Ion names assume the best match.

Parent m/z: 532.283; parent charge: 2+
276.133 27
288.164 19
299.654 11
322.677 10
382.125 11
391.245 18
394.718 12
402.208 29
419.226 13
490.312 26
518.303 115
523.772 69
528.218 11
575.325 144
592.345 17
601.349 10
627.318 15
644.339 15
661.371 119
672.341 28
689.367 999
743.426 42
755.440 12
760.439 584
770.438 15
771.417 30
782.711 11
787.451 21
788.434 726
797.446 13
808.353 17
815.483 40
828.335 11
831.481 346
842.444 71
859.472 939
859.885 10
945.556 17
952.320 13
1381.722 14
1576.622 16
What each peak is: y2 +AW 276.133, b4 518.303, b5 +G 575.325, b5++ 288.164, b6 +N 689.367, b7 +V 788.434, b7++ 394.718, b8 +A 859.472, b3-NH3 402.208, b6-NH3 672.341, b7-NH3 771.417, b8-NH3 842.444, a3 391.245, a4 490.312, a6 661.371, a7 760.439, a8 831.481, precursor-NH3++ 523.772, internal VYVG 419.226
Best candidate: RVYVGNVAW (confident, 99%)
Modifications: none
Elemental formula: C50H74N14O12
Monoisotopic mass: 1062.5611 Da
Matched intensity: 92%
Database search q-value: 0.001
From protein: 3 beta-hydroxysteroid dehydrogenase type 7 (HSD3B7, Q9H2F3)
Position in protein: 228-236
Measured neutral mass: 1062.551 Da

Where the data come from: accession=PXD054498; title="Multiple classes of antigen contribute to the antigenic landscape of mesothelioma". Sampled organism(s): Homo sapiens. Conditions of this sample: material: pleural effusion cells; clinical group: epithelioid malignant pleural mesothelioma; extract: HLA class I peptides (W6/32 immunoprecipitation). Peptides analyzed as is, no protease digest. Spectra from Bruker Daltonics timsTOF series.